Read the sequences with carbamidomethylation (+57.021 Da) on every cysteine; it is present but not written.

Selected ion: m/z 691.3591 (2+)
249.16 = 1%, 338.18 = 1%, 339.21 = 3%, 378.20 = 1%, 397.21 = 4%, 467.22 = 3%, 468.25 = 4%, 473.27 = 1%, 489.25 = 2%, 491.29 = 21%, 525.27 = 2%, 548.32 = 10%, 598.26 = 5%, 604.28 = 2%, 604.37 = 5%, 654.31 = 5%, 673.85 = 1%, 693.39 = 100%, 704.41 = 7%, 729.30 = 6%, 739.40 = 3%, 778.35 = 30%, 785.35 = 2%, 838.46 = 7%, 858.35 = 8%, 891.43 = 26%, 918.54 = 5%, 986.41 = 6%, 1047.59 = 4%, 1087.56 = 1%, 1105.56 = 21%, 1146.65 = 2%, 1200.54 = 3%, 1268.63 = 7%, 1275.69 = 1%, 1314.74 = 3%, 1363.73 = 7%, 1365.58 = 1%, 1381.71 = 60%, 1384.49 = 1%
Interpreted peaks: 489.25 [y3 +WQR]; 604.28 [y4 +D]; 778.35 [y6 +SS]; 891.43 [y7 +I]; 1105.56 [y8 +K[+86.0368]]; 1268.63 [y9 +Y]; 491.29 [b3 +LYK[+86.0368]]; 604.37 [b4 +I]; 1087.56 [y8-H2O]; 473.27 [b3-H2O]; 249.16 [a2]; 1381.71 [prec]
Potential peptides:
- LYK[+86.0368]ISSDWQR, 90%
Mods: hydroxyisobutyrylation on K3
Formula: C63H96N16O19
Theoretical neutral mass: 1380.7038 Da
Share of listed intensity explained: 46%
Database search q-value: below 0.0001
Source protein: Leucine-rich PPR motif-containing protein, mitochondrial (Lrpprc, Q6PB66)
Taxon: Mus musculus
Precursor neutral mass: 1380.704 Da
Residues the ladder does not order: W8-R10

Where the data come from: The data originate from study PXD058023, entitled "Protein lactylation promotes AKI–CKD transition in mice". Species of origin: Mus musculus. Sample conditions: material: kidney. The digestion used trypsin. Acquisition instrument: timsTOF Pro. These are deconvoluted peaks, so an ion of higher charge, the precursor included, can appear at its 1+ m/z.